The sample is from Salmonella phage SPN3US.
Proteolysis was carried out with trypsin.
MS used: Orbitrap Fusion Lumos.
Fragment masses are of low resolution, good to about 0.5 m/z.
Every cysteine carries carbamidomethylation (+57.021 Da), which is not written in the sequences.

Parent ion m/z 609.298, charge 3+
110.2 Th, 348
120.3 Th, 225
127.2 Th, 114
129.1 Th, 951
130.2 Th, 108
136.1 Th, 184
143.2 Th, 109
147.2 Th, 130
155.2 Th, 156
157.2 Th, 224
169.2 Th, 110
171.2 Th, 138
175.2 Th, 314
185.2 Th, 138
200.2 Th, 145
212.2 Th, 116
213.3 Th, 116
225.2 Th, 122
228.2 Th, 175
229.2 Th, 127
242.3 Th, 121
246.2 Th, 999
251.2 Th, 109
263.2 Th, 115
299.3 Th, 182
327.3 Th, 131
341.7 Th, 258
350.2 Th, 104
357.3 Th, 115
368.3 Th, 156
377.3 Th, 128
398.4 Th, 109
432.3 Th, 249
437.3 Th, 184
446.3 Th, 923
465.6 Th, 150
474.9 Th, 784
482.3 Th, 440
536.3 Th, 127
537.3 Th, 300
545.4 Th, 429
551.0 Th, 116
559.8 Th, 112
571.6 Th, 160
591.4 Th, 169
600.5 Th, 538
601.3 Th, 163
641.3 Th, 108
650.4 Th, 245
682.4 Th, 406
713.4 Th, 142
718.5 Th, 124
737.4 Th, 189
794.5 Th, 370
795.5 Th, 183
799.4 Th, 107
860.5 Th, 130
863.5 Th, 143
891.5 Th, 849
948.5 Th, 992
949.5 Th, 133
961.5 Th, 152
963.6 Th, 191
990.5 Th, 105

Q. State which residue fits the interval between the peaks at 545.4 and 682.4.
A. A residue mass of 137.1, that of histidine (H), matches the observed gap of 137.0.

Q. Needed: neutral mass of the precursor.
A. Result 1824.872 Da; calc: (m/z − 1.00728) × 3.

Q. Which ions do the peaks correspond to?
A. y1 +R = 175.2, y2 +A = 246.2, y4 +AD = 432.3, y5 +I = 545.4, y6 +H = 682.4, y6++ = 341.7, y7 +L = 795.5, y7++ = 398.4, y9 +PA = 963.6, y9++ = 482.3, b2 +LK = 242.3, b3 +D = 357.3, b7 = 863.5, b11++ = 641.3, y2-H2O = 228.2, b2-NH3 = 225.2, Imm-H = 110.2

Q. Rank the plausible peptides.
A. LKDEM(ox)DDPALHIADAR
Match probability: 99%

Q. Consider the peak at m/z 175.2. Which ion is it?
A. It is y1 at m/z 175.2: the last residue (R), charge 1+.

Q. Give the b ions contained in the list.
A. b2, b3, b7 and b11.

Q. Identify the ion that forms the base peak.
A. The ion observed at m/z 246.2 is y2. It represents the last 2 residues (AR), charge 1+.